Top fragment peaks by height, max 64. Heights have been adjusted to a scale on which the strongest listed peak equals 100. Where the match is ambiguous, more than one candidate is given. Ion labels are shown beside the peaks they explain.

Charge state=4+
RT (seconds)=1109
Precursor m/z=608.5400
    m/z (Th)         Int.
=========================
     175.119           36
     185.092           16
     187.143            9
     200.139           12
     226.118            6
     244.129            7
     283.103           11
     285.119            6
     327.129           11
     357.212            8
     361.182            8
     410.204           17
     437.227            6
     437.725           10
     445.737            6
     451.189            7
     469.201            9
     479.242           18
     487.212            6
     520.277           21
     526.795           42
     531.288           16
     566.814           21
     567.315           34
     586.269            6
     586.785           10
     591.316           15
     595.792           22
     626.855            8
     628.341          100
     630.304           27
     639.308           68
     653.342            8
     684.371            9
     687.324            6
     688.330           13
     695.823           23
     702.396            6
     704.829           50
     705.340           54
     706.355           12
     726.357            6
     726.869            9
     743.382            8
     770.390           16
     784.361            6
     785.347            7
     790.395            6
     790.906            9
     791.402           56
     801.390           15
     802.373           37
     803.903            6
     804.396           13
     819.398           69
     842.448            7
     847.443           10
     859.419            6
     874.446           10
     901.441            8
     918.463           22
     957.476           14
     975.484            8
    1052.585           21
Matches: no confident match
Neutral mass: 2430.131 Da

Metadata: The specimen is from Homo sapiens. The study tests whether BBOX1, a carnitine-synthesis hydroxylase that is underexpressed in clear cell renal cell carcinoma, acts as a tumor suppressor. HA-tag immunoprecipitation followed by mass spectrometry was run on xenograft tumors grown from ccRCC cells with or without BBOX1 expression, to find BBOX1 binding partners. Sample conditions: material: cell-derived xenograft tumor; extract: HA-agarose immunoprecipitate, tryptic digest. Cleavage enzyme: trypsin. Instrument and fragmentation method: Q Exactive HF, HCD.